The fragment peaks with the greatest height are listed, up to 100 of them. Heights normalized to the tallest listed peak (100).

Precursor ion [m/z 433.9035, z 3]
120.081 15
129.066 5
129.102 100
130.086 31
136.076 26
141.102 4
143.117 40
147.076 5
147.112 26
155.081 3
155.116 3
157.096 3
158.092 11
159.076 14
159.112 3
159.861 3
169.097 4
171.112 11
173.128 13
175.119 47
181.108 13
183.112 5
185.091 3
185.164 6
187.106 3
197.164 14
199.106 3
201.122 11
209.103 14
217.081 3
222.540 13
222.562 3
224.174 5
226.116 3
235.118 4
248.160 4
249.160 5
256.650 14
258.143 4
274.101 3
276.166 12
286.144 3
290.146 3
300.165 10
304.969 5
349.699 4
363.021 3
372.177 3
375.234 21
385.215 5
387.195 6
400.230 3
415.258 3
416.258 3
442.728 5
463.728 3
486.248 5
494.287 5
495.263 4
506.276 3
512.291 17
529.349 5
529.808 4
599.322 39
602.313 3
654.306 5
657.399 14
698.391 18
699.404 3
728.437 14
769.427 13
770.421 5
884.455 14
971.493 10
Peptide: KLSSN(+0.98)AVSHVTR
Est. probability: 0.99
Mods: deamidation on N5
Chemical formula: C54H94N18O19
Calculated monoisotopic mass: 1298.6943 Da
Matched intensity: 35%
Bond coverage: 9 of 11
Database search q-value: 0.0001
Protein: ATP-dependent RNA helicase DDX50 (Ddx50, Q99MJ9)
Species: Mus musculus
Order not fixed by the main ion series: K1-S3
Assigned peaks: {"y1": 175.119, "y2": 276.166, "y3": 375.234, "y4": 512.291, "y4^2": 256.650, "y5": 599.322, "y5^2": 300.165, "y6": 698.391, "y6^2": 349.699, "y7": 769.427, "y7^2": 385.215, "y8": 884.455, "y8^2": 442.728, "y9": 971.493, "y9^2": 486.248, "b6": 602.313, "y1-NH3": 158.092, "y4-H2O": 494.287, "y4-NH3": 495.263, "b2-H2O": 224.174, "int AVS": 258.143, "int SN(+0.98)A": 274.101}

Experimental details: Sample from Mus musculus. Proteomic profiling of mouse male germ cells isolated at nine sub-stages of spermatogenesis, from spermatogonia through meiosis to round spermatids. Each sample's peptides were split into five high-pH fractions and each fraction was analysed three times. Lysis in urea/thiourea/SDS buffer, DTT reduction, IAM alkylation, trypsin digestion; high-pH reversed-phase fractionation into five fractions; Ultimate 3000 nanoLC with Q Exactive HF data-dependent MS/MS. The proteins were cleaved with trypsin. Precursors were fragmented using HCD; instrument: Q Exactive HF.